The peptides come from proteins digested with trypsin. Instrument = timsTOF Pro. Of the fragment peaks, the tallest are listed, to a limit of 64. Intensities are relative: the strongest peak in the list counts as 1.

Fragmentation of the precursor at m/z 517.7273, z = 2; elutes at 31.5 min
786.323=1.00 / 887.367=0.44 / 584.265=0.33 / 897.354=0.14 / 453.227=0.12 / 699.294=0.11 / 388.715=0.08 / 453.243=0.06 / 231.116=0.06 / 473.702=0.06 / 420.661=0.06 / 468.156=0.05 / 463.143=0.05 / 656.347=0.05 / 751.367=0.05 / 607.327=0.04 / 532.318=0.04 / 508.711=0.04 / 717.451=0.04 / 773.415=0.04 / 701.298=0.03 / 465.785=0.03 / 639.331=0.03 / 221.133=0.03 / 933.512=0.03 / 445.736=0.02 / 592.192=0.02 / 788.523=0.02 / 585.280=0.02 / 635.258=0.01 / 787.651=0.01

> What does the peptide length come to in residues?
Peptide length = 8 residues.

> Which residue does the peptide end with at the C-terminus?
R = arginine.

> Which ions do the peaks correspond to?
mz,ion
453.227,y_3 +FMR
584.265,y_4 +M
699.294,y_5 +D
786.323,y_6 +S
887.367,y_7 +T
231.116,b_2-H2O
508.711,precursor-H2O++

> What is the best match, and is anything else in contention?
FTSDMFMR (99%)

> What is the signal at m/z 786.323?
m/z: 786.323 | Ion: y_6 | Description: the last 6 residues (SDMFMR), charge 1+

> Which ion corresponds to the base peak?
The peak at m/z 786.323 comes from y_6, that is, the last 6 residues (SDMFMR), charge 1+.

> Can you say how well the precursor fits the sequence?
The calculated m/z equals 517.7253; accordingly, the error equals +3.8 ppm.